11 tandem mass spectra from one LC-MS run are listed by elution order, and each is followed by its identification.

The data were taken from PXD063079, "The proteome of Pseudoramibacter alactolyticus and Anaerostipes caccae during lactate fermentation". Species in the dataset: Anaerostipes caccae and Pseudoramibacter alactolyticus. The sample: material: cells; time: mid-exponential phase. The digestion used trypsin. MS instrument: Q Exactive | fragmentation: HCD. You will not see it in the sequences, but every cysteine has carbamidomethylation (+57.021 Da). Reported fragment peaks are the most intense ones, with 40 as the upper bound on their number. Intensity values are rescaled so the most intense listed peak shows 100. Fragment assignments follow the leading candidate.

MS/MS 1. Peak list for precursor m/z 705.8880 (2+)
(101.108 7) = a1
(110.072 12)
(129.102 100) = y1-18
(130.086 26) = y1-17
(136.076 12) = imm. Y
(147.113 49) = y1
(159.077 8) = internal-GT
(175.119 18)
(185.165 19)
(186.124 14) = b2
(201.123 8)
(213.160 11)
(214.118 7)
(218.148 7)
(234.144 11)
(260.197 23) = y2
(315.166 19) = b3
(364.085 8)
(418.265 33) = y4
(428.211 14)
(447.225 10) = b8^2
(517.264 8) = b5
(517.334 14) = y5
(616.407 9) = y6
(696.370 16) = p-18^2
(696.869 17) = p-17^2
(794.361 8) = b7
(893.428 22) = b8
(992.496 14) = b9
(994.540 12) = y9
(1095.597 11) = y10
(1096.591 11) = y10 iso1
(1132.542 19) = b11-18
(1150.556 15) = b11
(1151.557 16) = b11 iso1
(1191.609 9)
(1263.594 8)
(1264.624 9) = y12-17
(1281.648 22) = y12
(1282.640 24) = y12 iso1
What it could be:
1) KGETTNYVVGTIK at M+1 (0.99)
Intensity explained: 81%
Residues the ladder does not order: N6-Y7, G10-T11

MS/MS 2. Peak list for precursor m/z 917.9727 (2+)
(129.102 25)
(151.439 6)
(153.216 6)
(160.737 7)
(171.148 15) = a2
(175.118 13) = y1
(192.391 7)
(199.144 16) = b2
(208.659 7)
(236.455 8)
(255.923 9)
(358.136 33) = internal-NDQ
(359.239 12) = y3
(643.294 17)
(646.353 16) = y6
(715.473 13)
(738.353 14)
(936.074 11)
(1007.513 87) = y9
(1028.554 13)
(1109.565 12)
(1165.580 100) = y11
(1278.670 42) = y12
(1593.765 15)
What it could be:
1) VVNDQIGTPTYTADLAR at M+1 (0.90)
Intensity explained: 66%
Residues the ladder does not order: N3-Q5, G7-T8, P9-Y11, T12-D14, L15-A16

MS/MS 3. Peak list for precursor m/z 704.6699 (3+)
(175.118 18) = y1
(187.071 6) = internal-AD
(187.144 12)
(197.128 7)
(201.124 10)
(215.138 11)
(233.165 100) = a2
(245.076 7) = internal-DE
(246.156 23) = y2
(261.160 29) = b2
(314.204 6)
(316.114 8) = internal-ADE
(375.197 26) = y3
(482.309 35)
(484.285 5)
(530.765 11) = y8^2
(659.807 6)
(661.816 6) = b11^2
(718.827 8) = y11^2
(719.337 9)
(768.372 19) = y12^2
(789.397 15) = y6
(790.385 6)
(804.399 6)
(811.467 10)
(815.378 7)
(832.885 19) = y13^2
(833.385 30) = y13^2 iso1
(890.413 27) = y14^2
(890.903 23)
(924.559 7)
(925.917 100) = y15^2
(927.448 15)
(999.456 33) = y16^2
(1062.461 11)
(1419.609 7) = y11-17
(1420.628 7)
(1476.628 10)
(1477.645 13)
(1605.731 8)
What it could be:
1) LFADEVNFDRDWIDEAR at M+1 (0.99)
Intensity explained: 69%
Residues the ladder does not order: N7-D9, R10-D11, W12-D14

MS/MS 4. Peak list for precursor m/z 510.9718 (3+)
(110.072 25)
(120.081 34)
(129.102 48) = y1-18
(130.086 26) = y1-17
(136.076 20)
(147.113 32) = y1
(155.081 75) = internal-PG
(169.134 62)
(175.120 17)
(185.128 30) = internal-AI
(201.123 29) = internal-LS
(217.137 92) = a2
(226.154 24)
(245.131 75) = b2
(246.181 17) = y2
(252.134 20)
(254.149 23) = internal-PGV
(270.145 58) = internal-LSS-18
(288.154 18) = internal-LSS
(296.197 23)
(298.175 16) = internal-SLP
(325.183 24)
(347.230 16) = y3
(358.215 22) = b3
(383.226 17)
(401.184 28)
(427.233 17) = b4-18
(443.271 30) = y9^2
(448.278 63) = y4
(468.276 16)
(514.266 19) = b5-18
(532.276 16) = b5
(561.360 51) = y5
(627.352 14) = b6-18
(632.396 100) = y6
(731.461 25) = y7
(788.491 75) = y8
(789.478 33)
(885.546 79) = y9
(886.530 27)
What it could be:
1) IMLSSLPGVAITTVK at M+1 (0.99)
Intensity explained: 74%
Residues the ladder does not order: I1-M2

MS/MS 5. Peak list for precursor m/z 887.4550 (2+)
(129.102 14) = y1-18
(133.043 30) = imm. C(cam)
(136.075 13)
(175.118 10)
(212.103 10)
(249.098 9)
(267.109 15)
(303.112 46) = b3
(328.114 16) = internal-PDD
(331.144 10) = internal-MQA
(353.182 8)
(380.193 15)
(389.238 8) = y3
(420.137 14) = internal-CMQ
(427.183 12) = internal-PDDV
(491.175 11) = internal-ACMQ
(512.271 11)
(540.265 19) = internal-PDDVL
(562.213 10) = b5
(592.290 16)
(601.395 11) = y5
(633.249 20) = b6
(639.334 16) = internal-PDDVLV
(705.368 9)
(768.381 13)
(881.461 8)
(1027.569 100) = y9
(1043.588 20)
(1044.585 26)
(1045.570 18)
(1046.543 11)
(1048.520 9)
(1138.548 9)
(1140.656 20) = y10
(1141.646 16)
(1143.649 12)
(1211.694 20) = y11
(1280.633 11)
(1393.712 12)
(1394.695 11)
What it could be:
1) AACMQAIPDDVLVELK at M+1 (0.90)
Intensity explained: 57%
Residues the ladder does not order: A1-C3, M4-Q5, P8-V11, L12-V13, E14-K16

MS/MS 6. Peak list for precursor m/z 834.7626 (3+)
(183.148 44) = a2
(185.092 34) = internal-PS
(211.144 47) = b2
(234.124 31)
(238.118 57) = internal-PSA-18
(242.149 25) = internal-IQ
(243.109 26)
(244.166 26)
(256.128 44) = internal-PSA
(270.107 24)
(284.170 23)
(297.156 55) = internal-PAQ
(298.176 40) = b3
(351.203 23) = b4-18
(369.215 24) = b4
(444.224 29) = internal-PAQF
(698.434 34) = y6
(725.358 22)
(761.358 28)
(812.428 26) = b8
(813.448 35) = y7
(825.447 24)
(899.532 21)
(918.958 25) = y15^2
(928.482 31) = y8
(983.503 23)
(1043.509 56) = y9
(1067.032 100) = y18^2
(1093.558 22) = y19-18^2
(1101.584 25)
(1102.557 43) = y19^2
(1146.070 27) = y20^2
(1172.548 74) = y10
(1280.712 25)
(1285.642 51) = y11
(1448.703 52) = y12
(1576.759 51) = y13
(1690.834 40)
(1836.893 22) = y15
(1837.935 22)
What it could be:
1) LPSAPAQFIQYLEDDDRPQVAK at M+1 (0.99)
Intensity explained: 75%
Residues the ladder does not order: L1-P2, P5-Q7, R17-K22

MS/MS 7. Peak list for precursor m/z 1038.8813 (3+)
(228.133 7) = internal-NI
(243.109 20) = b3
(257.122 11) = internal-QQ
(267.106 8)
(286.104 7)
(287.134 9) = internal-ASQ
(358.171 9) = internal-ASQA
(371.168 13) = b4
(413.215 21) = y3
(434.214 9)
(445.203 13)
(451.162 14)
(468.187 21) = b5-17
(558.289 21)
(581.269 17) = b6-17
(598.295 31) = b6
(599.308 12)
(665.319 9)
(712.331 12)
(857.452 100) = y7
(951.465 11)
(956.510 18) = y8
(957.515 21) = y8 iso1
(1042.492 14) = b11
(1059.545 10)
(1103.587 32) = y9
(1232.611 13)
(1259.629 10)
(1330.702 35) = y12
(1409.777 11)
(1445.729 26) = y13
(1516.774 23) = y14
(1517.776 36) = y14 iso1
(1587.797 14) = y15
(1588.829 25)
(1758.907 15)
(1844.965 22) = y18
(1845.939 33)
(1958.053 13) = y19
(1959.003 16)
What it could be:
1) GGQQNISASQAIISGLAADGGLFVPSFIHEK at M+2 (0.90)
Intensity explained: 67%
Residues the ladder does not order: G1-Q3, N5-I6, S7-A11, S14-L16, G20-L22, P25-I28, H29-K31

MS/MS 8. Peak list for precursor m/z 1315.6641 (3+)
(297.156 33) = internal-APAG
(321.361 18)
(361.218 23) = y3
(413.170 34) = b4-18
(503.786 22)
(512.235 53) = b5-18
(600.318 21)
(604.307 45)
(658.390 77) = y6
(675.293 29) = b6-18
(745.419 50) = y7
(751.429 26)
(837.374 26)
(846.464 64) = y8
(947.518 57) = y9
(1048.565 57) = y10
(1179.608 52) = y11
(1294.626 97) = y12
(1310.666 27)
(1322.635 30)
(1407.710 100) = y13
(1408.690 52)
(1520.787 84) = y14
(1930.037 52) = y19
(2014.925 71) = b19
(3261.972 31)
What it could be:
1) DVESVYFGEEAHPGIIEAAPAGALLIDMTTTSPSLSVR at M+1 (0.90)
Intensity explained: 76%
Residues the ladder does not order: D1-A19, P20-L24, P33-L35, S36-R38

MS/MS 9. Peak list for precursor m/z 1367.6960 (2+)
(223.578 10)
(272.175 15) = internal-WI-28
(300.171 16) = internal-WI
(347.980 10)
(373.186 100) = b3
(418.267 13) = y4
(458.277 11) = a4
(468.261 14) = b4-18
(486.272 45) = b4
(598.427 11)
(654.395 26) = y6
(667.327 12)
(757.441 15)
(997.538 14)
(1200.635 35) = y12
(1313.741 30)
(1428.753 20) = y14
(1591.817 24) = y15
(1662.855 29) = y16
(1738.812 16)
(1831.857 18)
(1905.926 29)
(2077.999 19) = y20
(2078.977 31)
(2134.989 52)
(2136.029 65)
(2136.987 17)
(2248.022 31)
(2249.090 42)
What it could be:
1) SVWIIGGDGWAYDIGFGGLDHVLASK at M+1 (0.90)
Intensity explained: 48%
Residues the ladder does not order: S1-W3, I5-G6, G7-W10, D13-I14, G15-D20, H21-V22, L23-K26

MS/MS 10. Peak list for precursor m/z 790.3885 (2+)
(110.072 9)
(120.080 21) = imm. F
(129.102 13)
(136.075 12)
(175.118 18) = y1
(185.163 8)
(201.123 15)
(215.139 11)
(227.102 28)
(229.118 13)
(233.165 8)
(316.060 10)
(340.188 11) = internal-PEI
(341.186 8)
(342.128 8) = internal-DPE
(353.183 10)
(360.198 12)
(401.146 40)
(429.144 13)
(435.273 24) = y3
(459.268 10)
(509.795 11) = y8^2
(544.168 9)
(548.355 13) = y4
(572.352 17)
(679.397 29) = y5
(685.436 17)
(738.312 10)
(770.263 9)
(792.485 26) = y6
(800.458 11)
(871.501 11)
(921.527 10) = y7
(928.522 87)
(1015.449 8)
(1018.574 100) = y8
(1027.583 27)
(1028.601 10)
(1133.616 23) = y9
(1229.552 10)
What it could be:
1) CGDIDPEIMIFLR at M+1 (0.99)
Intensity explained: 40%
Residues the ladder does not order: C1-I4, F11-L12

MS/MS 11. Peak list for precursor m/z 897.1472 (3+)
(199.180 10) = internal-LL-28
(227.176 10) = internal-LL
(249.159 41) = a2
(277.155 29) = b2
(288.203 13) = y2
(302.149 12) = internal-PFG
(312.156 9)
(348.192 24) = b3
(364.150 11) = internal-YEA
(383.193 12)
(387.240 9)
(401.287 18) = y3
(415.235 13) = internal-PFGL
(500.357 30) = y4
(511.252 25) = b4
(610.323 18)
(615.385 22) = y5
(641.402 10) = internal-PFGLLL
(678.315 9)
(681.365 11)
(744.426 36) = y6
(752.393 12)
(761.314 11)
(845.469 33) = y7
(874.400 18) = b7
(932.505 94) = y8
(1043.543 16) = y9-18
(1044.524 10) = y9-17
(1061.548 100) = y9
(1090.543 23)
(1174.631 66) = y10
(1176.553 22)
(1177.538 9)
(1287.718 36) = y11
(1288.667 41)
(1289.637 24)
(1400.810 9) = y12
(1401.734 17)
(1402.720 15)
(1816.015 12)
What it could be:
1) YIAYYEAPFGLLLLESTEDVLLR at M+1 (0.99)
Intensity explained: 73%
Residues the ladder does not order: Y1-I2, Y5-A7, P8-L11, L22-R23